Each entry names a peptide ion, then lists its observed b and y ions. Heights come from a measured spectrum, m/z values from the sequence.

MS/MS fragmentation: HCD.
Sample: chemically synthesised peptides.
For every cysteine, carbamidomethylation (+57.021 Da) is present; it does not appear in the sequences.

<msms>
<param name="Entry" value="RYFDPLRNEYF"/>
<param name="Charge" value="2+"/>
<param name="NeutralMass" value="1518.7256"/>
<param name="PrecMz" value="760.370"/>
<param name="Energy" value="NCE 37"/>
<mzs>582.267 938.473 792.404 467.240 679.320 596.299 166.086 329.150 320.172 474.756 728.336 531.778 1053.500 1200.568 1363.632 340.164</mzs>
<intensities>100 70 11 7 6 5 4 4 3 3 3 2 2 2 2 1</intensities>
<ann>"b4+" "y7+" "b6+" "b3+" "b5+" "b9++" "y1+" "y2+" "b2+" "b7++" "y5+" "b8++" "y8+" "y9+" "y10+" "b5++"</ann>
</msms>

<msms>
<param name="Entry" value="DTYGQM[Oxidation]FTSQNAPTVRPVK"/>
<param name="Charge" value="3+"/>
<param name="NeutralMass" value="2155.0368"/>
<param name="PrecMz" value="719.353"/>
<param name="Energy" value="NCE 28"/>
<mzs>888.957 970.488 722.899 398.756 217.082 147.113 649.365 860.446 867.541 981.584 499.335 598.841 343.234 437.167 434.274 699.451 712.261 1109.643 380.145 491.296 565.225 1196.675 1297.722 598.404</mzs>
<intensities>100 32 29 28 25 17 15 14 13 11 10 9 6 6 5 5 4 4 3 3 3 3 3 2</intensities>
<ann>"y16++" "y17++" "y13++" "y7++" "b2+" "y1+" "y12++" "y15++" "y8+" "y9+" "y4+" "y11++" "y3+" "b4+" "y8++" "y6+" "b6+" "y10+" "b3+" "y9++" "b5+" "y11+" "y12+" "y5+"</ann>
</msms>

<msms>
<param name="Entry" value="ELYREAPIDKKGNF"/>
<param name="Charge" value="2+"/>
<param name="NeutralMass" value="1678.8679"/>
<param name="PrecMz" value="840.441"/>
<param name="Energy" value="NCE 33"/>
<mzs>1087.542 757.902 672.370 1215.637 762.378 972.515 465.246 700.880 593.341 691.341 989.541 918.504 708.367 562.298 775.920</mzs>
<intensities>100 46 40 38 35 35 32 32 25 11 10 9 8 7 7</intensities>
<ann>"b9+" "b13++" "b11++" "b10+" "b6+" "b8+" "y4+" "b12++" "y5+" "b5+" "y9+" "y8+" "y6+" "b4+" "y13++"</ann>
</msms>

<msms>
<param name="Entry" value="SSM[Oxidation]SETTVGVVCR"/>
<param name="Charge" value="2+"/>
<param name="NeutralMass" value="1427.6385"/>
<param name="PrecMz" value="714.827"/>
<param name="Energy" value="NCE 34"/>
<mzs>891.472 590.308 1107.546 790.424 689.376 1020.514 434.218 175.119 335.150 322.107 533.286 175.071 409.139 538.181</mzs>
<intensities>100 99 73 54 45 36 35 20 20 13 11 7 5 2</intensities>
<ann>"y8+" "y5+" "y10+" "y7+" "y6+" "y9+" "y3+" "y1+" "y2+" "b3+" "y4+" "b2+" "b4+" "b5+"</ann>
</msms>

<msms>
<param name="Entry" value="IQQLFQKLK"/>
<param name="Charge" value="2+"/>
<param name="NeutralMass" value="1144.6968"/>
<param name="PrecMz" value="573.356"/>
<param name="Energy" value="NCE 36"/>
<mzs>242.150 663.419 904.561 776.503 147.113 260.197 388.292 370.208 516.350 1032.620 483.293 388.755 516.814</mzs>
<intensities>100 69 68 59 38 38 37 31 28 12 7 4 4</intensities>
<ann>"b2+" "y5+" "y7+" "y6+" "y1+" "y2+" "y3+" "b3+" "y4+" "y8+" "b4+" "y6++" "y8++"</ann>
</msms>

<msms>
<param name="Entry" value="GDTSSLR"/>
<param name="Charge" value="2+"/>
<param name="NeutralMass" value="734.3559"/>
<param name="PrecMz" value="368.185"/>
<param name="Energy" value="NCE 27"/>
<mzs>462.267 563.315 375.235 173.056 175.119 288.203 282.161 274.103</mzs>
<intensities>100 87 82 27 26 14 7 6</intensities>
<ann>"y4+" "y5+" "y3+" "b2+" "y1+" "y2+" "y5++" "b3+"</ann>
</msms>

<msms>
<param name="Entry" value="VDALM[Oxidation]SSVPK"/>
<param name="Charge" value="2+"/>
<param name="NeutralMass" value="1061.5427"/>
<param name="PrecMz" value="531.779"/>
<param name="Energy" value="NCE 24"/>
<mzs>244.166 848.455 664.333 215.103 963.482 286.140 424.731 777.417 517.298 819.392 399.224 482.244 389.212 546.259 147.113 343.234 430.266 720.323 633.291 332.670</mzs>
<intensities>100 82 78 63 55 42 37 37 31 15 10 9 8 8 7 7 7 5 2 1</intensities>
<ann>"y2+" "y8+" "y6+" "b2+" "y9+" "b3+" "y8++" "y7+" "y5+" "b8+" "b4+" "y9++" "y7++" "b5+" "y1+" "y3+" "y4+" "b7+" "b6+" "y6++"</ann>
</msms>

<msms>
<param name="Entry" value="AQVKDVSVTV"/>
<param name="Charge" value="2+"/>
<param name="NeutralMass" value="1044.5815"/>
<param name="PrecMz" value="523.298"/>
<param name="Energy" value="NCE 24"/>
<mzs>219.134 827.462 464.759 928.510 118.086 200.103 728.394 846.493 405.234 641.362 747.425 299.171 414.235 318.202 364.701</mzs>
<intensities>100 93 43 23 20 18 18 15 12 10 8 6 5 3 2</intensities>
<ann>"y2+" "b8+" "b9++" "b9+" "y1+" "b2+" "b7+" "y8+" "y4+" "b6+" "y7+" "b3+" "b8++" "y3+" "b7++"</ann>
</msms>

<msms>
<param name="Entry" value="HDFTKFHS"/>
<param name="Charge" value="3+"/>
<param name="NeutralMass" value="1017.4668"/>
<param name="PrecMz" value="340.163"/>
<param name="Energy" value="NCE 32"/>
<mzs>253.093 243.109 400.162 106.050 390.177 518.272 619.320</mzs>
<intensities>100 37 23 17 13 5 3</intensities>
<ann>"b2+" "y2+" "b3+" "y1+" "y3+" "y4+" "y5+"</ann>
</msms>

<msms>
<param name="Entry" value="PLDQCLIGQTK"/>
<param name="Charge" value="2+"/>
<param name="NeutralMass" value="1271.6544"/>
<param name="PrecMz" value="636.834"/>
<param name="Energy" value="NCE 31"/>
<mzs>1062.525 433.241 326.171 211.144 147.113 1175.609 819.439 546.325 248.160 947.498 659.409 727.344 454.230 840.428 376.219 897.450 614.260</mzs>
<intensities>100 84 55 53 50 44 41 33 32 22 21 21 19 16 8 8 7</intensities>
<ann>"y9+" "y4+" "b3+" "b2+" "y1+" "y10+" "y7+" "y5+" "y2+" "y8+" "y6+" "b6+" "b4+" "b7+" "y3+" "b8+" "b5+"</ann>
</msms>

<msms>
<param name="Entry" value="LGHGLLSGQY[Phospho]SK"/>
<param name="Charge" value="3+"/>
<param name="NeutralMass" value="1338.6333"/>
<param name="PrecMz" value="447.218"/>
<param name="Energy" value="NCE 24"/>
<mzs>662.255 477.174 749.287 478.277 591.361 375.147 331.631 605.233 678.393 303.120 339.700 234.145 365.193 735.415 368.211 147.113 308.172 296.184 431.689 432.240 613.782 863.473 171.113 553.755 862.371</mzs>
<intensities>100 89 85 70 61 50 35 32 23 15 14 13 12 10 8 7 7 6 6 6 6 4 3 2 2</intensities>
<ann>"y5+" "y3+" "y6+" "b5+" "b6+" "y6++" "y5++" "y4+" "b7+" "y4++" "b7++" "y2+" "b4+" "b8+" "b8++" "y1+" "b3+" "b6++" "y7++" "b9++" "y11++" "b9+" "b2+" "b10++" "y7+"</ann>
</msms>

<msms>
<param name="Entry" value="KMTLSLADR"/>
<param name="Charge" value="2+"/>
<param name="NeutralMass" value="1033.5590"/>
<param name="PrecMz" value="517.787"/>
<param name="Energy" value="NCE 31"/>
<mzs>775.431 906.471 561.307 674.391 175.119 260.143 474.274 361.190 860.455 290.146</mzs>
<intensities>100 72 31 24 19 12 11 7 3 2</intensities>
<ann>"y7+" "y8+" "b5+" "b6+" "y1+" "b2+" "b4+" "b3+" "b8+" "y2+"</ann>
</msms>

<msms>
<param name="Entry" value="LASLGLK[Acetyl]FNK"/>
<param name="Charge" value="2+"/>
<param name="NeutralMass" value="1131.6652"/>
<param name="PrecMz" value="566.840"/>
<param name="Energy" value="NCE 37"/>
<mzs>748.435 185.128 408.224 578.330 948.551 272.160 261.156 861.519 1019.588 691.414 147.113 431.263 442.266 346.211 374.721</mzs>
<intensities>100 70 50 47 46 33 27 19 18 17 9 6 3 2 2</intensities>
<ann>"y6+" "b2+" "y3+" "y4+" "y8+" "b3+" "y2+" "y7+" "y9+" "y5+" "y1+" "y7++" "b5+" "y5++" "y6++"</ann>
</msms>

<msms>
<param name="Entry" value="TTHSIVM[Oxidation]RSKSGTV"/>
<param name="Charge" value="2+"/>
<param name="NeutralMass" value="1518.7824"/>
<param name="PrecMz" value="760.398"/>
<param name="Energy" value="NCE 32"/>
<mzs>659.351 340.162 980.519 1180.635 427.194 1093.603 579.308 110.071 709.875 701.859 540.278 590.821 622.824 734.416 651.335</mzs>
<intensities>100 59 54 54 47 41 37 31 31 30 26 22 20 17 16</intensities>
<ann>"y12++" "b3+" "y9+" "y11+" "b4+" "y10+" "b10++" "Imm-H" "y13++" "b13++" "b5+" "y11++" "b11++" "y7+" "b12++"</ann>
</msms>